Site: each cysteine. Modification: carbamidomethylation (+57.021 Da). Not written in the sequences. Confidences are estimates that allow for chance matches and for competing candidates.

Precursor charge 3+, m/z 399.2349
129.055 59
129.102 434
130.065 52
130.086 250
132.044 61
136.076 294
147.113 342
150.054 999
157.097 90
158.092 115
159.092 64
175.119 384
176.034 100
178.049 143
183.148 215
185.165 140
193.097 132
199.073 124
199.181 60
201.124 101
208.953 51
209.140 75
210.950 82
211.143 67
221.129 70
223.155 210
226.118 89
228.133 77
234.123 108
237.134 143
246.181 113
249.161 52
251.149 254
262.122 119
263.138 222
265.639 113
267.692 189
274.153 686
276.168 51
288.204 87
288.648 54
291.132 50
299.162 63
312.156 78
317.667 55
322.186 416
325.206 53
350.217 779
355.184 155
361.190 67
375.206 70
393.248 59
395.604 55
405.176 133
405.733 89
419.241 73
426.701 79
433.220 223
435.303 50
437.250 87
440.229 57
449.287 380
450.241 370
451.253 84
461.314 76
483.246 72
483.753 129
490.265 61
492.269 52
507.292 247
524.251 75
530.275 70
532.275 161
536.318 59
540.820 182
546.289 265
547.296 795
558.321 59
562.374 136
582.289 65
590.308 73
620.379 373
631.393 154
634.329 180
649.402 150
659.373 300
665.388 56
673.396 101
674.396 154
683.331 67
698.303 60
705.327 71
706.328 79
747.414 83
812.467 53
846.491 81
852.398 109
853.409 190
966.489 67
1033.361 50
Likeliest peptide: VIHVISPQFR
Conf.: very high, 99%
Molecular formula: C56H90N16O13
Theoretical neutral mass: 1194.6873 Da
Mass error: -3.7 ppm
Explained intensity: 36%
Cleavages seen: 8 of 9
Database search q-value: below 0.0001
Observed mass: 1194.683 Da
Residues whose order the peaks leave open: V1-I2
Labelled peaks:
158.092 → y(1)-NH3
175.119 → y(1)
185.165 → a(2)
265.639 → y(4)-NH3++
274.153 → y(4)++
317.667 → y(5)++
322.186 → y(2)
325.206 → b(6)++
350.217 → b(3)
433.220 → y(3)-NH3
437.250 → internal HVIS
449.287 → b(4)
450.241 → y(3)
483.753 → y(8)-NH3++
492.269 → y(8)++
530.275 → y(4)-NH3
547.296 → y(4)
562.374 → b(5)
631.393 → b(6)-H2O
634.329 → y(5)
649.402 → b(6)
747.414 → y(6)
846.491 → y(7)

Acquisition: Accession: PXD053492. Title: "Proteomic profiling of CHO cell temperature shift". Species sampled: Cricetulus griseus. The sample: strain: CHO-K1 (monoclonal antibody producing); material: cells; medium: SFM-II; treatment: temperature shift to 31 °C. Digested with trypsin. Instrument: Orbitrap Eclipse (fragmentation by HCD).